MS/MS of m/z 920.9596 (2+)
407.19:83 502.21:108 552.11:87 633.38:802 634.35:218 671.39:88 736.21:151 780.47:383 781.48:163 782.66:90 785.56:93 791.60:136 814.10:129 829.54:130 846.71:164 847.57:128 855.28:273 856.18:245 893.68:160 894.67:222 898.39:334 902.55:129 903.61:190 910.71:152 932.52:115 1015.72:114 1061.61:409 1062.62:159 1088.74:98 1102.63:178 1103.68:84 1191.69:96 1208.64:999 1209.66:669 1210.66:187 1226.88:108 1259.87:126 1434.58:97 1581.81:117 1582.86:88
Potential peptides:
- [+57.0215]-LTGKDVNFEFPEFQL | unlikely, 25%
- LTGK[+57.0215]DVNFEFPEFQL | unlikely, 25%
- LTGKD[+57.0215]VNFEFPEFQL | unlikely, 15%
- something unlisted | unlikely, 35%
Neutral mass: 1839.905 Da
Interpreted peaks (top candidate): 407.19 y3, 633.38 y5, 780.47 y6, 671.39 b6, 932.52 b8, 1061.61 b9, 1208.64 b10, 1434.58 b12, 1581.81 b13, 791.60 b13(2+), 1191.69 b10-17, 785.56 b7 or y13(2+), 634.35 y5 isotope, 781.48 y6 isotope, 1062.62 b9 isotope, 1209.66 b10 isotope, 1582.86 b13 isotope

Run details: The study's record names Homo sapiens and Mus musculus. Experimental condition: method: CID, ion trap MS/MS peak list (MaxQuant). The sample was digested using trypsin. The fragment scans are low resolution (about ±0.5 m/z).